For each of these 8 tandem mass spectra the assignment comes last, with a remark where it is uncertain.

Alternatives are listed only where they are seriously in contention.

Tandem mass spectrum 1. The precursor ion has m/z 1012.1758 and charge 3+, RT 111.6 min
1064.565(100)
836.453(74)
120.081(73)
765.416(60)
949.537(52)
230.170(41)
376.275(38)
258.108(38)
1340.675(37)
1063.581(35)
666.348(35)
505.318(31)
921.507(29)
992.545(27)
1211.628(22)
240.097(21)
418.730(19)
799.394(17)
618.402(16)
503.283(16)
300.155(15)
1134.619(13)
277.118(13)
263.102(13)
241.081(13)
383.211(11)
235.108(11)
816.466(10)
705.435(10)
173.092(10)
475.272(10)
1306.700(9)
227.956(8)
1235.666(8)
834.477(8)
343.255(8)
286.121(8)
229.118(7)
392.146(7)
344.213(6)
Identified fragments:
m/z 376.275: y1
m/z 505.318: y2
m/z 618.402: y3
m/z 705.435: y4
m/z 834.477: y5
m/z 921.507: y6
m/z 992.545: y7
m/z 1063.581: y8
m/z 1134.619: y9
m/z 1235.666: y10
m/z 1306.700: y11
m/z 343.255: b1
m/z 503.283: b2
m/z 666.348: b3
m/z 765.416: b4
m/z 836.453: b5
m/z 949.537: b6
m/z 1064.565: b7
m/z 1211.628: b8
m/z 1340.675: b9
m/z 344.213: y4-18^2+
m/z 816.466: y5-18
m/z 173.092: int(AT)
m/z 229.118: int(LD)
m/z 235.108: int(DF-28)
m/z 240.097: int(EQ-18)
m/z 258.108: int(EQ)
m/z 263.102: int(DF)
m/z 277.118: int(FE)
m/z 300.155: int(ALD)
m/z 392.146: int(DFE)
m/z 120.081: imm. F
m/z 230.170: tag ion
Call: [TMT6plex]-LC[Carbamidomethyl]YVALDFEQEMATAAAST[Formyl]SLEK[TMT6plex], probability 80%; [TMT6plex]-LC[Carbamidomethyl]YVALDFEQEMATAAASTS[Formyl]LEK[TMT6plex], probability 5%
Precursor neutral mass: 3033.506 Da

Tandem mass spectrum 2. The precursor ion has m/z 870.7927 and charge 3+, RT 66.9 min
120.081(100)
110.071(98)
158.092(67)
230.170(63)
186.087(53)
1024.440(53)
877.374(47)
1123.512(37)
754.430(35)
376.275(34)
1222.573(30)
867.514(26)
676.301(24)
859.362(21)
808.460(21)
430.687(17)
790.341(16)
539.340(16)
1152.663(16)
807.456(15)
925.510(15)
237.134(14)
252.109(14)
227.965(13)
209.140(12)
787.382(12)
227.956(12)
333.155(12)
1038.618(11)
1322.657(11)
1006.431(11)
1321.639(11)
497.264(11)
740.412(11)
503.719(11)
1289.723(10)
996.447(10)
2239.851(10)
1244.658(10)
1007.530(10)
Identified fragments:
m/z 376.275: y1
m/z 539.340: y2
m/z 754.430: y4
m/z 867.514: y5
m/z 676.301: b4
m/z 790.341: b5
m/z 877.374: b6
m/z 1024.440: b7
m/z 1123.512: b8
m/z 1222.573: b9
m/z 1321.639: b10
m/z 859.362: b6-18
m/z 1006.431: b7-18
m/z 996.447: a7
m/z 209.140: int(VH-28)
m/z 237.134: int(VH)
m/z 110.071: imm. H
m/z 120.081: imm. F
m/z 230.170: tag ion
Call: [TMT6plex]-SDEDNSFVVVHN[Deamidated]GIITNYK[TMT6plex], probability 80%; [TMT6plex]-SDEDNSFVVVHNGIITNYK[TMT6plex] at M+1, probability 10%
Precursor neutral mass: 2609.356 Da

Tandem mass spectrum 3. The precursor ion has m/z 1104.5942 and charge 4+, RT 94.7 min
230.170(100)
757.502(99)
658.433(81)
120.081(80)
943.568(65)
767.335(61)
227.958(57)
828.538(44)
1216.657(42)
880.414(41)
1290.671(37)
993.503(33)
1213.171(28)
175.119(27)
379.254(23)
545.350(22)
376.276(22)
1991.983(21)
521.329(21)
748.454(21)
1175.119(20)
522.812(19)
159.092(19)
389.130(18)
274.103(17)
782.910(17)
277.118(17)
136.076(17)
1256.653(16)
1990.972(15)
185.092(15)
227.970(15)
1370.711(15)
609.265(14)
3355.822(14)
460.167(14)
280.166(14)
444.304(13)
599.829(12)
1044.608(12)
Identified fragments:
m/z 175.119: y1
m/z 609.265: y5
m/z 767.335: y7
m/z 880.414: y8
m/z 993.503: y9
m/z 1290.671: y12
m/z 1990.972: y19
m/z 444.304: b2
m/z 545.350: b3
m/z 658.433: b4
m/z 757.502: b5
m/z 828.538: b6
m/z 943.568: b7
m/z 1044.608: b8
m/z 1216.657: b10
m/z 185.092: int(PS)
m/z 274.103: int(DTG)
m/z 277.118: int(FE)
m/z 389.130: int(DTGD)
m/z 521.329: int(YK[TMT6plex])
m/z 748.454: int(NIYK[TMT6plex])
m/z 120.081: imm. F
m/z 136.076: imm. Y
m/z 230.170: tag ion
m/z 1991.983: y19 13C
Call: [TMT6plex]-ITTIVADTGDFEAINIYK[TMT6plex]PTDATTNPSLILSASSMER at M+1, probability 55%; [TMT6plex]-ITTIVADTGDFEAIN[Deamidated]IYK[TMT6plex]PTDATTNPSLILSASSMER, probability 25%; [TMT6plex]-ITTIVADTGDFEAINIYK[TMT6plex]PTDATTN[Deamidated]PSLILSASSMER, probability 10%
Precursor neutral mass: 4414.348 Da (M+1 peak)

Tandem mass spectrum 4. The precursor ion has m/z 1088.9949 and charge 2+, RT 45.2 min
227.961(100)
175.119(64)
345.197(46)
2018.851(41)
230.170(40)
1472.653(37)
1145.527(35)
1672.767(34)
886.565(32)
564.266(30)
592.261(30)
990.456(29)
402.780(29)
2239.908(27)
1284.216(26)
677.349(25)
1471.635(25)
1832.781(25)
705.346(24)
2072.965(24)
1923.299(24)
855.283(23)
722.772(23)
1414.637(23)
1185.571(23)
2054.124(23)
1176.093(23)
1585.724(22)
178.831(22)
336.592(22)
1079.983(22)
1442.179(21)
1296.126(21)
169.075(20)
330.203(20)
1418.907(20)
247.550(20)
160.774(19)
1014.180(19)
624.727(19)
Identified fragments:
m/z 175.119: y1
m/z 1471.635: y21
m/z 345.197: b1
m/z 592.261: b3
m/z 705.346: b4
m/z 990.456: b9
m/z 1414.637: b15
m/z 1585.724: b18
m/z 564.266: a3
m/z 677.349: a4
m/z 1079.983: precursor-17^2+
m/z 230.170: tag ion
Call: [TMT6plex]-DC[Carbamidomethyl]SLGGGGGPGGVGGGGGGGGGGMR at M+1, probability 90%
Precursor neutral mass: 2175.975 Da (M+1 peak)

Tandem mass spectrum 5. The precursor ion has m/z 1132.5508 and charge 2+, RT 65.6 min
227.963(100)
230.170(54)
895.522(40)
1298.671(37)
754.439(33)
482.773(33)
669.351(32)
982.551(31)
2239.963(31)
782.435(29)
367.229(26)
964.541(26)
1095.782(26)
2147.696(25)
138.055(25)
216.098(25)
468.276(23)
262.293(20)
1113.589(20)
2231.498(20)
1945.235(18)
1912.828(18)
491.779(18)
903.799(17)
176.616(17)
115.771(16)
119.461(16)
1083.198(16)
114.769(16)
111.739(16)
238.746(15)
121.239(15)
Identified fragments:
m/z 367.229: b1
m/z 468.276: b2
m/z 669.351: b5
m/z 782.435: b6
m/z 895.522: b7
m/z 982.551: b8
m/z 1113.589: b9
m/z 1298.671: b11
m/z 964.541: b8-18
m/z 754.439: a6
m/z 230.170: tag ion
Call: [TMT6plex]-HTGSGILSMANAGANTNGSQF, probability 90%
Precursor neutral mass: 2263.087 Da

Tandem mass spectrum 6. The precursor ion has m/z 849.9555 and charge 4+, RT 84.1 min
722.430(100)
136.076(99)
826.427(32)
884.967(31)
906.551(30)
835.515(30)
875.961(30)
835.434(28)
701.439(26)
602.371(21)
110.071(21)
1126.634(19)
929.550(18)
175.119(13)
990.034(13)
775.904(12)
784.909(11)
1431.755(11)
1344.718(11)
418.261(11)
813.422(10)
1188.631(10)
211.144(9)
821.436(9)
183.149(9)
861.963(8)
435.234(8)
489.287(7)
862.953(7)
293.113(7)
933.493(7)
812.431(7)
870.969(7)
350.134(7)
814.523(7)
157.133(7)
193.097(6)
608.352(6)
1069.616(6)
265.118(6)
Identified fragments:
m/z 175.119: y1
m/z 722.430: y6
m/z 835.515: y7
m/z 418.261: y7^2+
m/z 906.551: y8
m/z 1069.616: y9
m/z 1126.634: y10
m/z 489.287: b3
m/z 602.371: b4
m/z 701.439: b5
m/z 814.523: b6
m/z 929.550: b7
m/z 1188.631: b10
m/z 1344.718: b12
m/z 1431.755: b13
m/z 784.909: b14^2+
m/z 835.434: b15^2+
m/z 884.967: b16^2+
m/z 933.493: b17^2+
m/z 990.034: b18^2+
m/z 775.904: b14-18^2+
m/z 826.427: b15-18^2+
m/z 875.961: b16-18^2+
m/z 183.149: int(PI-28)
m/z 211.144: int(PI)
m/z 265.118: int(YE-28)
m/z 293.113: int(YE)
m/z 350.134: int(YEG)
m/z 435.234: int(HTVP)
m/z 110.071: imm. H
m/z 136.076: imm. Y
Call: [TMT6plex]-TTGIVLDSGDGVSHTVPIYEGYALP[Oxidation]HAILR, probability 40%; [TMT6plex]-TTGIVLDSGDGVSHTVPIYEGYALPH[Oxidation]AILR, probability 35%
Precursor neutral mass: 3395.793 Da

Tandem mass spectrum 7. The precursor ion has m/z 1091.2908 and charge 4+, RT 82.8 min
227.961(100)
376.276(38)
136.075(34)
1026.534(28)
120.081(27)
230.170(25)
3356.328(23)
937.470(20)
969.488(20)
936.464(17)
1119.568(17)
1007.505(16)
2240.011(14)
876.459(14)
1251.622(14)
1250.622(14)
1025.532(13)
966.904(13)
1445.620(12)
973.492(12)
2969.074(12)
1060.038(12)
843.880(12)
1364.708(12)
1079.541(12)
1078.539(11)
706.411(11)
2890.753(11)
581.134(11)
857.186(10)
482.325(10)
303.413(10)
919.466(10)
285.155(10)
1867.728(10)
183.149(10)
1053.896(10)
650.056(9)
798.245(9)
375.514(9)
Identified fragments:
m/z 376.276: y1
m/z 706.411: y4
m/z 936.464: y6
m/z 1007.505: y7
m/z 1078.539: y8
m/z 1250.622: y10
m/z 1119.568: b8
m/z 1025.532: b18^2+
m/z 1060.038: b19-18^2+
m/z 285.155: int(NVA)
m/z 120.081: imm. F
m/z 136.075: imm. Y
m/z 230.170: tag ion
m/z 937.470: y6 13C
m/z 1079.541: y8 13C
m/z 1251.622: y10 13C
Call: [TMT6plex]-EQSNVANFPGHTGPISAISFSENGYYLATAADDAC[Carbamidomethyl]VK[TMT6plex] at M+2, probability 50%; [TMT6plex]-EQSNVANFPGHTGPISAISFSEN[Deamidated]GYYLATAADDAC[Carbamidomethyl]VK[TMT6plex] at M+1, probability 5%
Precursor neutral mass: 4361.134 Da (M+2 peak)

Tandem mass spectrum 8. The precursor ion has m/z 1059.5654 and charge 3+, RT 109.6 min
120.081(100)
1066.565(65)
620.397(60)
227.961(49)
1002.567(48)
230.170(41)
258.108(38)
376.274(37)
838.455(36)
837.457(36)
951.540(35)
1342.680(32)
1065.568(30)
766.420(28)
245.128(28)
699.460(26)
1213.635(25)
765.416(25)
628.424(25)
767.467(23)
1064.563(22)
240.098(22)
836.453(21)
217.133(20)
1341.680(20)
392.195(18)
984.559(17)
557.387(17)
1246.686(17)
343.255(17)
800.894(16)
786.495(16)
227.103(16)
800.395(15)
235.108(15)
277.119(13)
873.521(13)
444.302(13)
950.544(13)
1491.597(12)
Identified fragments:
m/z 376.274: y1
m/z 620.397: y3
m/z 767.467: y4
m/z 444.302: b2
m/z 557.387: b3
m/z 628.424: b4
m/z 699.460: b5
m/z 786.495: b6
m/z 873.521: b7
m/z 1002.567: b8
m/z 1246.686: b10
m/z 984.559: b8-18
m/z 392.195: int(PFF)
m/z 120.081: imm. F
m/z 230.170: tag ion
Call: [TMT6plex]-TILAASSEPFFVLNSDVIC[Carbamidomethyl]DFPFK[TMT6plex] at M+1, probability 90%
Precursor neutral mass: 3175.674 Da (M+1 peak)

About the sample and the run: The sample was sourced from Drosophila melanogaster. The sample: material: embryos; time: 18-24 h after egg laying; extract: anti-HA immunoprecipitation; mixed conditions: BRWD3-HA IP and Oregon-R control IP, 3 replicates each. The peptides result from digestion with trypsin. Fragmentation was carried out by HCD, with Orbitrap Fusion as the instrument.